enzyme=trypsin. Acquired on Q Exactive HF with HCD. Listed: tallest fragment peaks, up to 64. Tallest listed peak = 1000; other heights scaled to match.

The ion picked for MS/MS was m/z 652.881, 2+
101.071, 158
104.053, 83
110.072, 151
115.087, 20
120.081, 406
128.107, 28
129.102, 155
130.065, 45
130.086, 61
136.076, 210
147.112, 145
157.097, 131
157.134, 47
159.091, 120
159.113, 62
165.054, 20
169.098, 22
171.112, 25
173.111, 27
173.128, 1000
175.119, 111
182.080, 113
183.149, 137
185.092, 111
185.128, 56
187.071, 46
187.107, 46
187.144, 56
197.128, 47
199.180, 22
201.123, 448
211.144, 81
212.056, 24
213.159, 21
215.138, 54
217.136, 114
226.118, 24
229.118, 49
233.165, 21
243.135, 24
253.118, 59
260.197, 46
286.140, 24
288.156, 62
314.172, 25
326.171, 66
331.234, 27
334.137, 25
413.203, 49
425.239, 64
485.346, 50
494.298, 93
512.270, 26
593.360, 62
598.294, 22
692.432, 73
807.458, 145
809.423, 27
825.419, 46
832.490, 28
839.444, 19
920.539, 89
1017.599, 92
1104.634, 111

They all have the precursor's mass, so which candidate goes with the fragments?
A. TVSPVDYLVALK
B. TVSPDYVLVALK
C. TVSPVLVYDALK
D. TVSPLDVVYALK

D, peptide TVSPLDVVYALK. Ion types: b and y; matched: 8 for A, 8 for B, 8 for C and 12 for D.

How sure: probable, 90%
Labelled peaks:
- 129.102: y1-H2O
- 130.086: y1-NH3
- 136.076: Y immonium
- 147.112: y1
- 157.097: int(SP-CO)
- 157.134: int(AL-CO)
- 159.113: int(VS-CO)
- 169.098: int(VS-H2O)
- 173.128: a2
- 183.149: int(PL-CO)
- 185.092: int(SP)
- 185.128: int(AL)
- 187.107: int(VS)
- 201.123: b2
- 211.144: int(PL)
- 229.118: int(LD)
- 260.197: y2
- 288.156: b3
- 314.172: int(DVV)
- 326.171: int(PLD)
- 331.234: y3
- 413.203: int(SPLD)
- 425.239: int(PLDV)
- 494.298: y4
- 593.360: y5
- 692.432: y6
- 807.458: y7
- 920.539: y8
- 1017.599: y9
- 1104.634: y10